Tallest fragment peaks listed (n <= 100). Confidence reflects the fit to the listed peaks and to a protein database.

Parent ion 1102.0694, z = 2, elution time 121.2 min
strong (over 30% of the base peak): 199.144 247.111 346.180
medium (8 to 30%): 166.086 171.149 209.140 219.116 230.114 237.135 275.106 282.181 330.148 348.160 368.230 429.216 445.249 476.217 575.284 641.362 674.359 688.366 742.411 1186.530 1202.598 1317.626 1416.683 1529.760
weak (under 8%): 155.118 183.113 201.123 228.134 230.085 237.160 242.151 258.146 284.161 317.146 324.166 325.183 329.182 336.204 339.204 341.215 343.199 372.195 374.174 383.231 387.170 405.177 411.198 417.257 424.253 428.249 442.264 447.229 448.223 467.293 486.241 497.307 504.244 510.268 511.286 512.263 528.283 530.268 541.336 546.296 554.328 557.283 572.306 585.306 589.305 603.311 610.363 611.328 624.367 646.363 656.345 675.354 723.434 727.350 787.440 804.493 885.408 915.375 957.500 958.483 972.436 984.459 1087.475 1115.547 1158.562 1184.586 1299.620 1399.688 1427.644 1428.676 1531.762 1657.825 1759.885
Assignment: VVM(+15.99)VTGALVDSGTTNTSSVHVL
Match probability: 99%
Runners-up: n/a
Mods: oxidation on M3; Precursor error: +1.8 ppm; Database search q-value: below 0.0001; From protein: Pyruvate kinase (pykF, B4EWN5); Residues: 449-470; Neutral mass: 2202.124 Da
Peak assignments: 171.149 (a2) | 199.144 (b2) | 230.114 (int. TGA) | 242.151 (int. GAL) | 258.146 (int. VTG) | 282.181 (b3-CH4SO) | 317.146 (int. TTN) | 324.166 (int. SVH) | 329.182 (int. VTGA) | 330.148 (int. M(+15.99)VT-H2O) | 336.204 (int. VHV) | 341.215 (int. GALV) | 343.199 (int. TGAL) | 346.180 (b3) | 348.160 (int. M(+15.99)VT) | 368.230 (y3) | 411.198 (int. SSVH) | 445.249 (b4) | 447.229 (int. VM(+15.99)VT) | 467.293 (y4) | 528.283 (b5-H2O) | 546.296 (b5) | 554.328 (y5) | 585.306 (b6-H2O) | 603.311 (b6) | 641.362 (y6) | 646.363 (a7) | 656.345 (b7-H2O) | 674.359 (b7) | 742.411 (y7) | 787.440 (b8) | 957.500 (y9) | 1184.586 (y12-H2O) | 1202.598 (y12) | 1299.620 (y13-H2O) | 1317.626 (y13) | 1399.688 (y14-NH3) | 1416.683 (y14) | 1657.825 (y17)

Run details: Organisms in this study: Candida albicans and Proteus mirabilis HI4320. Sample details: strain: HI4320; medium: KBM cell culture medium; treatment: none (unconditioned medium); time: 5 h. Digestion enzyme: trypsin. These spectra were measured on Q Exactive HF.